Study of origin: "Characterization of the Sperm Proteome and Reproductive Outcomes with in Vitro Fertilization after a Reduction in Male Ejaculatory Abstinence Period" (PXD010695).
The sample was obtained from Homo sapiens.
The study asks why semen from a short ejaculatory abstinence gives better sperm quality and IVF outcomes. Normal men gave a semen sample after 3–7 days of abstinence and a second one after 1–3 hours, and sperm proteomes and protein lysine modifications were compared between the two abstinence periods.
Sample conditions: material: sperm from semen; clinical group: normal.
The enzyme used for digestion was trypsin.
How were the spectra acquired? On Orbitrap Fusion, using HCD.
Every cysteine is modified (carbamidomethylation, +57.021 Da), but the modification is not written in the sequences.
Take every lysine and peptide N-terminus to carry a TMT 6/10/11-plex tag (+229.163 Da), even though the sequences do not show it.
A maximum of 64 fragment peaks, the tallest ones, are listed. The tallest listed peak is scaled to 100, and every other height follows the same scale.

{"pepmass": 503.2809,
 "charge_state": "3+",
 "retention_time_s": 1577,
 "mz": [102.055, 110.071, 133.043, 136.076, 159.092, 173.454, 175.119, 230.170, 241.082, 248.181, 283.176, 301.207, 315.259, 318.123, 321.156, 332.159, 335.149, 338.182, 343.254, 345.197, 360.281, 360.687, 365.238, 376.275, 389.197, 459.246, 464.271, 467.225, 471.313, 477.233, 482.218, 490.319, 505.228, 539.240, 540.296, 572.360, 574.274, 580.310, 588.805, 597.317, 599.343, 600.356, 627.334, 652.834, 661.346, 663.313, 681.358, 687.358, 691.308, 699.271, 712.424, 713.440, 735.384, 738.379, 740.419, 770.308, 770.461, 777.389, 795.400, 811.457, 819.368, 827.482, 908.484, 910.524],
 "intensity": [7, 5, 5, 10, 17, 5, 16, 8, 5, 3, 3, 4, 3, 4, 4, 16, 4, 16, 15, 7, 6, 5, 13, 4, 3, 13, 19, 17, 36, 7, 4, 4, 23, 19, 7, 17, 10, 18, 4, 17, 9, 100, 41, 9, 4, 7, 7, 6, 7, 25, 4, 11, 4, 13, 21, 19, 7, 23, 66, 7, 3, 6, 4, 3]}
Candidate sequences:
1. LQELGGTLEYR | 99%
Modified residues: only the fixed ones | Elemental formula: C64[13C]4H111N16[15N]O21 | Calculated monoisotopic mass: 1506.8245 Da | Share of listed intensity explained: 52% | Protein's organism: Homo sapiens | Precursor neutral mass: 1506.821 Da | Order taken from the database: none
Peak identities: imm E (102.055) | imm Y (136.076) | y1 (175.119) | tag ion (230.170) | a1 (315.259) | y2-NH3 (321.156) | y2 (338.182) | b1 (343.254) | y6-H2O²⁺ (360.687) | y7-H2O²⁺ (389.197) | y3 (467.225) | b2 (471.313) | a3 (572.360) | y4 (580.310) | b3 (600.356) | y5 (681.358) | b4 (713.440) | y6 (738.379) | b5 (770.461) | y7-H2O (777.389) | y7 (795.400) | b6 (827.482) | y8 (908.484) | b7-H2O (910.524)